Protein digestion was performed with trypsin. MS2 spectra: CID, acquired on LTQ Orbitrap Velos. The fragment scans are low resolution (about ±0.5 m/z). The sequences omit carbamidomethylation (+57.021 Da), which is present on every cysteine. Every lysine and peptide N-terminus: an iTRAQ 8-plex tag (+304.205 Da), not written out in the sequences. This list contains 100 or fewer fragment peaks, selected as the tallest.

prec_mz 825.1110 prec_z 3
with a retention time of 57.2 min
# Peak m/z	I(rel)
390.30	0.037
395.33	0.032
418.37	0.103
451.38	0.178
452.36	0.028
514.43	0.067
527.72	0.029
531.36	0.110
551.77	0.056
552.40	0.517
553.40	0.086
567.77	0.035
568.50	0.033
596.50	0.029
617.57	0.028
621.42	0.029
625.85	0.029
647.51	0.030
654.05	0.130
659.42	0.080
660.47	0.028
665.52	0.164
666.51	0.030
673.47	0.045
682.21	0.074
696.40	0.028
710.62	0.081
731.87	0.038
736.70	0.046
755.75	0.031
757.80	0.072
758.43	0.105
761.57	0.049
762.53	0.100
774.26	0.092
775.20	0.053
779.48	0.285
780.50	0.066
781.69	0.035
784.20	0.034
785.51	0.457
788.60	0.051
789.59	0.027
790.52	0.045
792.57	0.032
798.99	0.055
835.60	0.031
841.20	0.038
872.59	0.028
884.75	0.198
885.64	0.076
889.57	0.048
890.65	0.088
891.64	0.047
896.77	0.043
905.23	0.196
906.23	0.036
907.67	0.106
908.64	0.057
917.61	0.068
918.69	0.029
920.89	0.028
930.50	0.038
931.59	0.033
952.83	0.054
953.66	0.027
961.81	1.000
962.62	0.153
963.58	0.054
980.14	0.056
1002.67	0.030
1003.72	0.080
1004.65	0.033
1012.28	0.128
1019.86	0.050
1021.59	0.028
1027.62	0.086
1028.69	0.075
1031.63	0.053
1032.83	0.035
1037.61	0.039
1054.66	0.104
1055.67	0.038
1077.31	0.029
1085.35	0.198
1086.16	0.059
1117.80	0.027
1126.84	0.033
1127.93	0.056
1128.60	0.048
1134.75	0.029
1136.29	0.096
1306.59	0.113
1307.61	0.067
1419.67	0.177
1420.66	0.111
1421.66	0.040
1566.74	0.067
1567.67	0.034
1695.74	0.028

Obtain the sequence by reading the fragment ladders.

For precursor m/z 825.1110 and charge 3+: neutral mass 2472.311 Da.

y series, C-terminal residue first, counted from water plus a proton (19.018):
y1 451.38: +432.36 = K(+304.21)
y2 552.40: +101.02 = T
y3 665.52: +113.12 = L/I
y4 779.48: +113.96 = N
y5 907.67: +128.19 = Q
y6 1054.66: +146.99 = F
From the final y ion to the full peptide (MH+): 1418.66 = an unresolved gap

b series, reading in from the N-terminus, initial value a proton (1.007):
b1 418.37: +417.36 = L/I with the terminal +304.21
b2 531.36: +112.99 = L/I
b3 659.42: +128.06 = Q
b4 788.60: +129.18 = E
b5 917.61: +129.01 = E
b6 1031.63: +114.02 = N
b8 1306.59: +274.96 = a gap that fits C(+57.02) + D, or F + Q, or M(+15.99) + Q (order open)
b9 1419.67: +113.08 = L/I
b10 1566.74: +147.07 = F

Combined: LLQEEN<274.96>LFQNLTK. These steps give only the mass of each gap. L is written for L/I.

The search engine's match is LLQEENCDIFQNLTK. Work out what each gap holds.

The gap of 274.96 is C[Carbamidomethyl]D, calculated 275.058.
The whole peptide comes to 2472.314 Da, against 2472.311 measured.

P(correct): 0.99
Peaks accounted for: 451.38: y1, 552.40: y2, 665.52: y3, 779.48: y4, 907.67: y5, 1054.66: y6, 418.37: b1, 531.36: b2, 659.42: b3, 788.60: b4, 917.61: b5, 1031.63: b6, 1306.59: b8, 654.05: b8(2+), 1419.67: b9, 710.62: b9(2+), 1566.74: b10, 905.23: b12(2+), 961.81: b13(2+), 1012.28: b14(2+), 647.51: y3-18, 761.57: y4-18, 762.53: y4-17, 890.65: y5-17, 1037.61: y6-17, 452.36: y1+i, 553.40: y2+i, 660.47: b3+i, 666.51: y3+i, 780.50: y4+i, 789.59: b4+i, 891.64: y5-17+i, 908.64: y5+i, 918.69: b5+i, 1032.83: b6+i, 1055.67: y6+i, 1307.61: b8+i, 1420.66: b9+i, 1567.67: b10+i